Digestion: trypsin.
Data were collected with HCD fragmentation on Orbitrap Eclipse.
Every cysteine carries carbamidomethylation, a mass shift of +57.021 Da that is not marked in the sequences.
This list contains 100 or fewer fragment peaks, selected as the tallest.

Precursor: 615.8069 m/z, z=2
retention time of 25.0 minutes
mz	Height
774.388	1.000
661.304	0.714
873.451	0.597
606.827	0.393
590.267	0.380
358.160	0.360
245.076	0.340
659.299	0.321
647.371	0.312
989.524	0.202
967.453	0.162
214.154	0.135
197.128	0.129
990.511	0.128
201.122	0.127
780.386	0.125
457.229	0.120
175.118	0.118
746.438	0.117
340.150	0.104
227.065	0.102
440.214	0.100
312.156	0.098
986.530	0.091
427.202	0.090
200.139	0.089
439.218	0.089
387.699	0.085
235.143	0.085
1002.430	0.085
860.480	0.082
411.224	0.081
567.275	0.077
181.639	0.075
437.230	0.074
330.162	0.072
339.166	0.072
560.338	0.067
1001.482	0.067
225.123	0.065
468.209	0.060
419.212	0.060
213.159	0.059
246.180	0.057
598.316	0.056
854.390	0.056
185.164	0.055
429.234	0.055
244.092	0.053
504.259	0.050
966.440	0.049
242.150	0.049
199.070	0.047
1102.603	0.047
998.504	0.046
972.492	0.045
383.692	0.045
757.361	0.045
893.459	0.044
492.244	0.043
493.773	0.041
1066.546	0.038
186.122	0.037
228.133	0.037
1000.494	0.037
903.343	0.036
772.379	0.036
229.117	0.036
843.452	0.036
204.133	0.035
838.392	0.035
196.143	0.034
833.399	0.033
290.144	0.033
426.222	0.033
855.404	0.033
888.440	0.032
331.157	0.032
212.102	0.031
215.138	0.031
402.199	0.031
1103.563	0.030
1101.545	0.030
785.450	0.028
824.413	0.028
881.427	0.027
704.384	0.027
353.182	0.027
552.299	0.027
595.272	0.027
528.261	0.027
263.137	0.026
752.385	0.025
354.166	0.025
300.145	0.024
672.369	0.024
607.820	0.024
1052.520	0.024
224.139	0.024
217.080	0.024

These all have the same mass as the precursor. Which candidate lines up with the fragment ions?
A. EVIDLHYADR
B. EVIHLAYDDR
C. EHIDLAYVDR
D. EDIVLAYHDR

D: EDIVLAYHDR. Matched b and y ions stand at 8 for A, 3 for B, 4 for C and 15 for D.

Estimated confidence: 0.99
Peak assignments:
| m/z | ion |
|---|---|
| 774.388 | y6 |
| 661.304 | y5 |
| 873.451 | y7 |
| 590.267 | y4 |
| 358.160 | b3 |
| 245.076 | b2 |
| 201.122 | int DI-CO |
| 457.229 | b4 |
| 175.118 | y1 |
| 340.150 | b3-H2O |
| 227.065 | b2-H2O |
| 986.530 | y8 |
| 427.202 | y3 |
| 439.218 | b4-H2O |
| 387.699 | y6^2 |
| 437.230 | y7^2 |
| 330.162 | a3 |
| 213.159 | int IV |
| 185.164 | int IV-CO |
| 429.234 | a4 |
| 757.361 | y6-NH3 |
| 493.773 | y8^2 |
| 229.117 | int DI |
| 290.144 | y2 |
| 331.157 | y5^2 |
| 552.299 | b5-H2O |
| 217.080 | a2 |